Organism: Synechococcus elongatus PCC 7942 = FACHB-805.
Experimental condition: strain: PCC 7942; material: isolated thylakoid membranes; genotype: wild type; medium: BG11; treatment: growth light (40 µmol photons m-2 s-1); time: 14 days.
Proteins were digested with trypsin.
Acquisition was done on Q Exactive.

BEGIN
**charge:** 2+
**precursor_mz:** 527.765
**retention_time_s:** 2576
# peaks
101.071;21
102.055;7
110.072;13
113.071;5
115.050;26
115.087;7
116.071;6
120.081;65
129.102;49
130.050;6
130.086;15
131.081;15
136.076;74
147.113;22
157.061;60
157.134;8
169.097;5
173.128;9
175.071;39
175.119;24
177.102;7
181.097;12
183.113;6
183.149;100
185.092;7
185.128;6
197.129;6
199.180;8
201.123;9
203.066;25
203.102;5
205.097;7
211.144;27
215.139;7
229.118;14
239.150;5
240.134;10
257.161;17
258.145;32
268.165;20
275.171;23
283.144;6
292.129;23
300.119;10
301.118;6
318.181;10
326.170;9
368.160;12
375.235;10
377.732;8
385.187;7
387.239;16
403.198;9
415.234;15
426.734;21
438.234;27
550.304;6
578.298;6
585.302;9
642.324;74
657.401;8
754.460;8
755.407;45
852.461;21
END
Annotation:
147.11  y1 +K
275.17  y2 +Q
438.23  y3 +Y
585.30  y4 +F
642.32  y5 +G
755.41  y6 +L
852.46  y7 +P
426.73  y7++
203.07  b2 +SD
300.12  b3 +P
129.10  y1-H2O
130.09  y1-NH3
257.16  y2-H2O
258.15  y2-NH3
175.07  a2
177.10  internal-GF-CO
183.15  internal-PL-CO
205.10  internal-GF
211.14  internal-PL
268.17  internal-PLG
292.13  internal-YQ
318.18  internal-LGF
326.17  internal-DPL
368.16  internal-GFY
415.23  internal-PLGF
578.30  internal-PLGFY
101.07  Q immonium
120.08  F immonium
136.08  Y immonium
Best candidate: SDPLGFYQK - very high, 99%
Modified residues: none; Molecular formula: C49H71N11O15; Bonds covered: 7 of 8; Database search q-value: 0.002; Peptide ends: one end was not made by the enzyme; Residues the ladder does not order: S1-D2